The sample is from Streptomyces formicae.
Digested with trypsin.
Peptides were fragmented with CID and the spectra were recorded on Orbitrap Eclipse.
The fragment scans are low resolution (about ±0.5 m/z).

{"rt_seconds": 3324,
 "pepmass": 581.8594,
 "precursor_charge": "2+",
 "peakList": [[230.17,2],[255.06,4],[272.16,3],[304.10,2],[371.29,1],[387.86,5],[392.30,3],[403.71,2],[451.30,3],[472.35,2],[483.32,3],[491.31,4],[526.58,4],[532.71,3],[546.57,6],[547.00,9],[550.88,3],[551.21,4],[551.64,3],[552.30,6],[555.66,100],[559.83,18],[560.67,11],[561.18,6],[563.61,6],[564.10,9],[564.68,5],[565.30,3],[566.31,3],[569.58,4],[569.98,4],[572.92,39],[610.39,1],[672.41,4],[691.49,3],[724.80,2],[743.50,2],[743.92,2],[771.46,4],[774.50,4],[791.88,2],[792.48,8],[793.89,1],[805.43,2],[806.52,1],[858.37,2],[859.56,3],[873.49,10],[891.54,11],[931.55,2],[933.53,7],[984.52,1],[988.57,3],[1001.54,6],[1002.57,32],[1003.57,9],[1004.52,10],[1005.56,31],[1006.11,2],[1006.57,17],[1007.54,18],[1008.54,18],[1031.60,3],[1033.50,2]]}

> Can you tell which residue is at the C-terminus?
Arginine, i.e. R.

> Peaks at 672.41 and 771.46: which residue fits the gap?
The step is 99.05; valine (V) has residue mass 99.07 and matches it.

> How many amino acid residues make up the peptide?
Its length is 8 residues.

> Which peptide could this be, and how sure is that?
(+304.21)-SVTVTVPR [high, 99%]

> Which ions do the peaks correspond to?
255.06 y2-NH3
272.16 y2
371.29 y3
392.30 b1
472.35 y4
491.31 b2
572.92 prec-H2O++
672.41 y6
691.49 b4
771.46 y7
774.50 b5-H2O
792.48 b5
873.49 b6-H2O
891.54 b6
988.57 b7

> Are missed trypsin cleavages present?
No site was missed.

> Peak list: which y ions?
y2, y3, y4, y6 and y7.

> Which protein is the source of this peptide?
DUF4365 domain-containing protein (KY5_6032, A0A291QGW2), residues 137 to 144.

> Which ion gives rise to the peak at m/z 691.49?
The peak at m/z 691.49 is the ion b4, which here means the first 4 residues (SVTV), charge 1+.